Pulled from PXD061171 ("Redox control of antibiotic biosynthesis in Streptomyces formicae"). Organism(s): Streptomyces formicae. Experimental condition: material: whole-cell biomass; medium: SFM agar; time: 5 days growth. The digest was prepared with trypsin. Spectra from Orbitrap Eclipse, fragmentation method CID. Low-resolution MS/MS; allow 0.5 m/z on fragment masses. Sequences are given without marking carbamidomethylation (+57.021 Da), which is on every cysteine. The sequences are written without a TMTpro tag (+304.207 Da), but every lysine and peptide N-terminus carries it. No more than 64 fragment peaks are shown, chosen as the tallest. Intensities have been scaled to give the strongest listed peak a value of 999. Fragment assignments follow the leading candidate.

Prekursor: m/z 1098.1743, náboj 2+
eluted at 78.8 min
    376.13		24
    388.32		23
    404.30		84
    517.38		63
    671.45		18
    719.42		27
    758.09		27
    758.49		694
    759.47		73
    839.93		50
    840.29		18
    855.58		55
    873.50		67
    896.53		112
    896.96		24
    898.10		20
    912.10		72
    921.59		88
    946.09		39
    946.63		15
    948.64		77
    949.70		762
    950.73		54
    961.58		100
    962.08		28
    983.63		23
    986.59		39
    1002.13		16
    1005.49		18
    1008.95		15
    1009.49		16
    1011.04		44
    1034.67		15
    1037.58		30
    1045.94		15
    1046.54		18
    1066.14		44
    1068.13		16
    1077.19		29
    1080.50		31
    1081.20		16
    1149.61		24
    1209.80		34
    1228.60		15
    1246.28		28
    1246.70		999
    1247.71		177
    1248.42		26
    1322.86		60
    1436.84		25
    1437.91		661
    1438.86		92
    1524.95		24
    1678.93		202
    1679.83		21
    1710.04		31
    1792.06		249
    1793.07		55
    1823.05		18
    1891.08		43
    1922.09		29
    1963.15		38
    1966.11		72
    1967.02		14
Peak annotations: 404.30 is b1+, 517.38 is b2+, 671.45 is y6+, 719.42 is b7++, 758.49 is y7+, 759.47 is y7+ M+1, 839.93 is y12++, 873.50 is y8+, 896.53 is y13++, 912.10 is b11++, 921.59 is a3+, 949.70 is b3+, 950.73 is b3+ M+1, 961.58 is b12++, 986.59 is y9+, 1149.61 is y10+, 1209.80 is b5+, 1246.70 is y11+, 1247.71 is y11+ M+1, 1322.86 is b6+, 1437.91 is b7+, 1438.86 is b7+ M+1, 1524.95 is b8+, 1678.93 is y12+, 1679.83 is y12+ M+1, 1710.04 is b10+, 1792.06 is y13+, 1793.07 is y13+ M+1, 1823.05 is b11+, 1922.09 is b12+
Rank 1: VLKPYLDSGQLVVR (confidence 0.99)
PTMs: only the fixed ones
Precursor error: +0.3 ppm
Explained intensity: 84%
Bonds covered: 11 of 13
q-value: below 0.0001
Order not shown by the fragments: G9-Q10, V13-R14